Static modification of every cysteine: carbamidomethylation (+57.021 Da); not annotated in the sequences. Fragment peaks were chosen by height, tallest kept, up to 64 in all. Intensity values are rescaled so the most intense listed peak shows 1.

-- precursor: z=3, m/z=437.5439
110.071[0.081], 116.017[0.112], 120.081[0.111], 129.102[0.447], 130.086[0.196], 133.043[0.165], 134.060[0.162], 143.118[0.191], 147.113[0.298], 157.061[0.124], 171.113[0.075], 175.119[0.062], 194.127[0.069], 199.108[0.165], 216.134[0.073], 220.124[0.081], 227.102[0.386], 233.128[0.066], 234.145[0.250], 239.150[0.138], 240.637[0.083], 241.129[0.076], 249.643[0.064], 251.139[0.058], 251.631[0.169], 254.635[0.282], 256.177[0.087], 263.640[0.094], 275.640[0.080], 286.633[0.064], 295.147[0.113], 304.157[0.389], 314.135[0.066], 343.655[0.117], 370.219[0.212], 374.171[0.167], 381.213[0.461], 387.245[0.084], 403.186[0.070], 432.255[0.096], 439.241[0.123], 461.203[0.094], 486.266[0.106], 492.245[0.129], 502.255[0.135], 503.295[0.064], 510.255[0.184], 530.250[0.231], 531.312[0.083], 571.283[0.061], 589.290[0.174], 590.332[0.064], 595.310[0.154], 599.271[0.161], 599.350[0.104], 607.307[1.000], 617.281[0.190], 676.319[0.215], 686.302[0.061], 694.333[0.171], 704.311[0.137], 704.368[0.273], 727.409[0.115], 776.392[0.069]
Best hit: VRNCSSPEFSK (99%)
PTMs: only the fixed ones; Molecular formula: C54H87N17O19S; Theoretical neutral mass: 1309.6085 Da; Precursor mass error: +1.1 ppm; Intensity explained: 65%; Backbone bonds with an ion: 9 of 10; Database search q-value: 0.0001; Taxon: Homo sapiens; Order taken from the database: V1-R2
Explained peaks: 147.113 [y(1)] | 234.145 [y(2)] | 381.213 [y(3)] | 510.255 [y(4)] | 607.307 [y(5)] | 304.157 [y(5)^2+] | 694.333 [y(6)] | 256.177 [b(2)] | 370.219 [b(3)] | 530.250 [b(4)] | 617.281 [b(5)] | 704.311 [b(6)] | 129.102 [y(1)-H2O] | 130.086 [y(1)-NH3] | 216.134 [y(2)-H2O] | 492.245 [y(4)-H2O] | 239.150 [b(2)-NH3] | 120.081 [b(2)-NH3^2+] | 599.271 [b(5)-H2O] | 686.302 [b(6)-H2O] | 343.655 [b(6)-H2O^2+] | 502.255 [a(4)] | 589.290 [a(5)] | 676.319 [a(6)] | 199.108 [internal PE-CO] | 227.102 [internal PE] | 314.135 [internal SPE] | 374.171 [internal PEF] | 461.203 [internal SPEF] | 133.043 [Imm-C(cam)]

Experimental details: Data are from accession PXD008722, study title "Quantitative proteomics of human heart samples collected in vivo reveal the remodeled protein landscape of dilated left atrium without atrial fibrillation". This sample is of Homo sapiens origin. Sample details: material: right atrium biopsy; clinical group: mitral valve regurgitation; fraction: 8. Digestion was done with trypsin. Acquisition details: instrument Q Exactive, fragmentation HCD.